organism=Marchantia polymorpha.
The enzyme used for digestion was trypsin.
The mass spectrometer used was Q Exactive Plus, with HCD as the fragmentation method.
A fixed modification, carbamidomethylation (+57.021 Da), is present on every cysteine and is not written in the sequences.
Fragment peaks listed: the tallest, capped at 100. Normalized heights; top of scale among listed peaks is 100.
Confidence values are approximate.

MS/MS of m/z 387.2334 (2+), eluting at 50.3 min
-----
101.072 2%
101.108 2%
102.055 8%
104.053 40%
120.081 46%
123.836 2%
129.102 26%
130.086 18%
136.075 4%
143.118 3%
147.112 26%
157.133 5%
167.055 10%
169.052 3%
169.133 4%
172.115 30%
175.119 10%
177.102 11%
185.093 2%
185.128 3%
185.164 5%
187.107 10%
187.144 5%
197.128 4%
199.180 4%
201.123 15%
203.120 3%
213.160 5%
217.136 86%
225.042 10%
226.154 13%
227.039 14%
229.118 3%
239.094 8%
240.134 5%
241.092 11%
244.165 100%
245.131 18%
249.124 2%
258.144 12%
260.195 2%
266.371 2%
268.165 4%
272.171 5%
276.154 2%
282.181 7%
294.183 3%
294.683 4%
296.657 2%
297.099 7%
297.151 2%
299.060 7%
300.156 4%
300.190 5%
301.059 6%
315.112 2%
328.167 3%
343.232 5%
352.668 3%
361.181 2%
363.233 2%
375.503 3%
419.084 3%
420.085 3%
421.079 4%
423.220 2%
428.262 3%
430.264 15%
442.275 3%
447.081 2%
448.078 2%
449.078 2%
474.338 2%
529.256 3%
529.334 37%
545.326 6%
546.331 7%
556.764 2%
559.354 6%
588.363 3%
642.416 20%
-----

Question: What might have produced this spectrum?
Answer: MLVSVPK
P(correct): 99%

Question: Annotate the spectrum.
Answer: 147.112: y1, 244.165: y2, 343.232: y3, 430.264: y4, 529.334: y5, 642.416: y6, 245.131: b2, 129.102: y1-H2O, 130.086: y1-NH3, 226.154: y2-H2O, 217.136: a2, 169.133: int VP-CO, 185.164: int LV-CO, 187.107: int VS, 197.128: int VP, 213.160: int LV, 282.181: int LVS-H2O, 300.190: int LVS, 101.108: imm(K), 104.053: imm(M)

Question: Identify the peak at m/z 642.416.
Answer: That's y6 at m/z 642.416, in other words the last 6 residues (LVSVPK), charge 1+.

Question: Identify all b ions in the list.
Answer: b2.

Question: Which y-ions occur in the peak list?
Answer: y1, y2, y3, y4, y5 and y6.

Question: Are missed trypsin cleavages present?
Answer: Zero.